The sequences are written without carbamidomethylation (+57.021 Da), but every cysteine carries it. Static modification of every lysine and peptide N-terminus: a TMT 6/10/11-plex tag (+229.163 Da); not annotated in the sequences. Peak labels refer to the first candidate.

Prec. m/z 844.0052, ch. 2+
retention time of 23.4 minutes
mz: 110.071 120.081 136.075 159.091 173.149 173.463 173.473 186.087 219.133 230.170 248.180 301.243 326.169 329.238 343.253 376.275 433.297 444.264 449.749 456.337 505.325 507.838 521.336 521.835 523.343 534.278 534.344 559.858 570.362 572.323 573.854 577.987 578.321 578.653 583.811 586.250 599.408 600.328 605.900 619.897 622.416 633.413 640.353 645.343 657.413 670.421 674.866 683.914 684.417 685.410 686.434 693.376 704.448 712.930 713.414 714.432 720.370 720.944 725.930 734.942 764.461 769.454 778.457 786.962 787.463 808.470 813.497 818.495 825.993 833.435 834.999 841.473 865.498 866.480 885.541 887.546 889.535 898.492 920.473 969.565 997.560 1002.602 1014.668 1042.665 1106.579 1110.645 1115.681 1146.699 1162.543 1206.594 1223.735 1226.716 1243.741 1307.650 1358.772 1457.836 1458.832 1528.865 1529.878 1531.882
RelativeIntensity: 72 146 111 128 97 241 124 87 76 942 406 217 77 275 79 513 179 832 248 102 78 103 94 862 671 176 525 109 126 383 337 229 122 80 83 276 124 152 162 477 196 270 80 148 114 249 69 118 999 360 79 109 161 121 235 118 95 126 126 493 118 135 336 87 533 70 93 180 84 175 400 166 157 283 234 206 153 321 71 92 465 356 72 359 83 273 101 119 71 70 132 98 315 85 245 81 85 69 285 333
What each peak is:
- y2, 219.133
- y6, 645.343
- y7, 1002.602
- y8, 1115.681
- y9, 1243.741
- y10, 1358.772
- b1, 329.238
- b2, 444.264
- b3, 572.323
- b4, 685.410
- b5, 1042.665
- b5++, 521.835
- b6++, 570.362
- b7++, 619.897
- b8++, 684.417
- b9++, 734.942
- b10++, 778.457
- y9-NH3, 1226.716
- b9-H2O++, 725.930
- b10-H2O++, 769.454
- a1, 301.243
- a4, 657.413
- a5, 1014.668
- precursor-H2O++, 834.999
- int PVE, 326.169
- int QIK, 599.408
- int DQIK, 714.432
- whole tag, 230.170
Match: VDQIKPVETSL
Posterior probability: 0.99
Next best: none in contention
Elemental formula: C70[13C]8H133N15[15N]2O23
Matched intensity: 42%
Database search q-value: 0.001
From protein: Mitochondrial exoribonuclease II-like protein (CTHT_0059740, G0SEU5)
Residues: 1116-1126
Protein's organism: Chaetomium thermophilum
Precursor neutral mass: 1685.996 Da
Stretches of unproven order: none
Probably mixed in: ANQGIQGVIINSGCANAVTGK (3+), giving y1 376.275, y2 433.297, y3 534.344, b4 600.328, y4 633.413, y5 704.448, b5 713.414, y6 818.495, b6 841.473, y7 889.535, b7 898.492, b8 997.560, y9 1106.579, b9 1110.645, b10 1223.735, y11 1307.650

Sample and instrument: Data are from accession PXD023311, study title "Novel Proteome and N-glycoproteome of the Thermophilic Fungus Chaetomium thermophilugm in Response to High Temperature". Derived from Thermochaetoides thermophila. The sample: strain: CGMCC 3.17990; material: mycelium; medium: CCM medium; time: 3 days growth; temperature: 30, 50 and 55 °C mixed in one TMT set; fraction: 1. Enzyme: trypsin. Fragmentation: HCD; instrument: Q Exactive Plus.